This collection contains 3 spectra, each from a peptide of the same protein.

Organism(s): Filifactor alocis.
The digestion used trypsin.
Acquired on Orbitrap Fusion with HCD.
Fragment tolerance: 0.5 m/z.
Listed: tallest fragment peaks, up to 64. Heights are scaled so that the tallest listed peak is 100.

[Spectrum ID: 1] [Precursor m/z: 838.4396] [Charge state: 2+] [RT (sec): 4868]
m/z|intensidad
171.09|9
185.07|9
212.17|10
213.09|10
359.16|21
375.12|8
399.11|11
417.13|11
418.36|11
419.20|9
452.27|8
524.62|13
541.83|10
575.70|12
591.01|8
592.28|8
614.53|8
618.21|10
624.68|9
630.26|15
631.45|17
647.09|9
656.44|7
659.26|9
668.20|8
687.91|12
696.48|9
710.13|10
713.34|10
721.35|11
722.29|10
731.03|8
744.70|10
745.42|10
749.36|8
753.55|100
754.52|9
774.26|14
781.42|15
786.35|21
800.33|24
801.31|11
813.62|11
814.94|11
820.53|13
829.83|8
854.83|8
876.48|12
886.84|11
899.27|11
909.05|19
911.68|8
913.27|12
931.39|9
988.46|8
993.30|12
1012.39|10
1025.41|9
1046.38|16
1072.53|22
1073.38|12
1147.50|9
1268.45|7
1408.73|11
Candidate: GIPNFTM[Oxidation]VGLPDTAVK
Probability correct: 99%
Matched peaks:
171.09 → b2
630.26 → y6 or b6
749.36 → a7
753.55 → y14^2+
800.33 → y8
801.31 → y8 M+1
876.48 → b8
899.27 → y9
1046.38 → y10 or b10
1147.50 → y11
1408.73 → y13

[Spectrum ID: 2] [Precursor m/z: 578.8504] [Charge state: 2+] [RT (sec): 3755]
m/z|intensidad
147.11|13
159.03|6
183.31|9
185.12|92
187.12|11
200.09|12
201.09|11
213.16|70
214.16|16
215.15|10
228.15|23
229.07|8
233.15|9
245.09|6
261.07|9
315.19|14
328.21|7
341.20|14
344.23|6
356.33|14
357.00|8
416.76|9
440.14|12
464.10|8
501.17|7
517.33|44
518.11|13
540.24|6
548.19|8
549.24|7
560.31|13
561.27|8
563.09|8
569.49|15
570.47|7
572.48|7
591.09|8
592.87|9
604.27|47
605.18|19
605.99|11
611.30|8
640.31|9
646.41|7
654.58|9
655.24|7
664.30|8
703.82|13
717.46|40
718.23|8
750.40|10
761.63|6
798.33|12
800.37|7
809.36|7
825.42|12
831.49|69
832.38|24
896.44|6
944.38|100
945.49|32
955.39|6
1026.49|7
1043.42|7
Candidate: IVINLSPSSVK
Probability correct: 99%
Matched peaks:
147.11 → y1
185.12 → a2
213.16 → b2
228.15 → y2-18
315.19 → y3-18
440.14 → b4
517.33 → y5
604.27 → y6
605.18 → y6 M+1
640.31 → b6
717.46 → y7
831.49 → y8
832.38 → y8 M+1
944.38 → y9
945.49 → y9 M+1
1026.49 → y10-17

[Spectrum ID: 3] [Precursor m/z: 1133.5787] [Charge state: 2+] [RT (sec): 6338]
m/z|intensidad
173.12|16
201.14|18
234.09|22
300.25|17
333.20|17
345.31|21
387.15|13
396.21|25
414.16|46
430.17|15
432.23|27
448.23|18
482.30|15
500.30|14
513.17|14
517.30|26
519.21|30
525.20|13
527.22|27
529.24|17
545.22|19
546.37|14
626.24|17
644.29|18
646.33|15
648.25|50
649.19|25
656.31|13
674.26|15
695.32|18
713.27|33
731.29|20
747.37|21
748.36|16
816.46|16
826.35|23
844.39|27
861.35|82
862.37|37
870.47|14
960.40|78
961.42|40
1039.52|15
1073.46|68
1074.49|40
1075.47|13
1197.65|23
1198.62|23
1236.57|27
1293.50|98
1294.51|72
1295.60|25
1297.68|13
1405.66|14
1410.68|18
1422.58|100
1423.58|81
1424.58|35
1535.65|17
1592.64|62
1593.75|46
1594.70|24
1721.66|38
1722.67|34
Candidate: SLSSGIEGIEGYIVNVEADVSK
Probability correct: 99%
Matched peaks:
173.12 → a2
201.14 → b2
234.09 → y2
333.20 → y3
414.16 → b5-18
430.17 → y4-18
432.23 → b5
448.23 → y4
517.30 → a6
519.21 → y5
527.22 → b6-18
545.22 → b6
646.33 → a7
648.25 → y6
649.19 → y6 M+1
656.31 → b7-18
674.26 → b7
713.27 → b8-18
731.29 → b8
747.37 → y7
816.46 → a9
826.35 → b9-18
844.39 → b9
861.35 → y8
862.37 → y8 M+1
960.40 → y9
961.42 → y9 M+1
1073.46 → y10
1074.49 → y10 M+1
1236.57 → y11
1293.50 → y12
1294.51 → y12 M+1
1405.66 → b14
1422.58 → y13
1423.58 → y13 M+1
1535.65 → y14
1592.64 → y15
1593.75 → y15 M+1
1721.66 → y16
1722.67 → y16 M+1

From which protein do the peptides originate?
Mg chelatase-like protein (HMPREF0389_00131, D6GRC6).

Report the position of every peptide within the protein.
SLSSGIEGIEGYIVNVEADVSK (5-26), GIPNFTMVGLPDTAVK (27-42), IVINLSPSSVK (64-74).

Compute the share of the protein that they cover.
Sequence coverage: 49/507 residues, 10%.